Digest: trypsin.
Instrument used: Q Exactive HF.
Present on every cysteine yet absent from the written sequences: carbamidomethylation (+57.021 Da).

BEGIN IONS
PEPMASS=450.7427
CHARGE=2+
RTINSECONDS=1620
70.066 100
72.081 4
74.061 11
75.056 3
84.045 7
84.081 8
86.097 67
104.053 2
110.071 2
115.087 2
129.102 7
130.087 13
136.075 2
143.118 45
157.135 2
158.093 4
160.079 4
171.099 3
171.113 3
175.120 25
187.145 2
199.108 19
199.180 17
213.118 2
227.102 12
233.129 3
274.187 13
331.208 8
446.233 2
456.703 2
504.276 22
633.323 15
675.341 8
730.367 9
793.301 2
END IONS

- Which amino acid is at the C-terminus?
  R (arginine).

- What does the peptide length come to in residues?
  The peptide is 8 residues long.

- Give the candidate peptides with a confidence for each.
  GIPETEVR (firm)

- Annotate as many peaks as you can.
  - P immonium, 70.07
- L/I immonium, 86.10
- a(2), 143.12
- y(1), 175.12
- y(4), 504.28
- internal-PE-CO, 199.11
- y(5), 633.32
- y(2), 274.19
- internal-PE, 227.10
- T immonium, 74.06
- y(6), 730.37
- E-H2O immonium, 84.05
- V immonium, 72.08
- y(1)-NH3, 158.09
- b(2), 171.11